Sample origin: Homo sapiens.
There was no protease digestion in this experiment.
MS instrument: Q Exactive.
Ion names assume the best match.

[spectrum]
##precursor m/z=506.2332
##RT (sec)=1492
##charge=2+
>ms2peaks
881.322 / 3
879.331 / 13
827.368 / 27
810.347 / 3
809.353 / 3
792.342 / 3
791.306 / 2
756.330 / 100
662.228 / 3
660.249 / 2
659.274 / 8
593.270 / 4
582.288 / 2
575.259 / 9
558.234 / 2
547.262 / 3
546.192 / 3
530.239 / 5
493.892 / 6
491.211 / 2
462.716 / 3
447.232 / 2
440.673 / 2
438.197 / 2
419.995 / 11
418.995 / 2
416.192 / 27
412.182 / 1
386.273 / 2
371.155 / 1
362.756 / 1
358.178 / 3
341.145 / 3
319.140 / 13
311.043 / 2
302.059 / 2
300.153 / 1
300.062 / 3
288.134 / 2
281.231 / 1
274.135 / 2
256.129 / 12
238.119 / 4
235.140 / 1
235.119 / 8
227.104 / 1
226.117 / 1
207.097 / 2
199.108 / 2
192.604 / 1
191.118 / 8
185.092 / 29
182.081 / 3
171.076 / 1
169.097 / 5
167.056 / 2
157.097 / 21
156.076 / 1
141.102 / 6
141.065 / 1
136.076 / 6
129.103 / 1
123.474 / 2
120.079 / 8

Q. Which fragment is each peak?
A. {"136.076": "imm. Y", "141.102": "PA-28 internal", "157.097": "a2", "169.097": "PA internal", "182.081": "y1", "185.092": "b2", "199.108": "PE-28 internal", "227.104": "PE internal", "235.119": "PH internal", "238.119": "b3-18", "256.129": "b3", "319.140": "y2", "341.145": "PEN internal", "412.182": "APEN internal", "416.192": "y3", "438.197": "PENP internal", "462.716": "y8(2+)", "530.239": "y4", "575.259": "PENPH internal", "659.274": "y5", "756.330": "y6", "809.353": "y7-18", "810.347": "y7-17", "827.368": "y7"}

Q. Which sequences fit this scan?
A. SPAPENPHY (very strong, 99%)

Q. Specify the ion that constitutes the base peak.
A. You are looking at y6 at m/z 756.330, which corresponds to the last 6 residues (PENPHY), charge 1+.

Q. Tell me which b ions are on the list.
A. b2 and b3.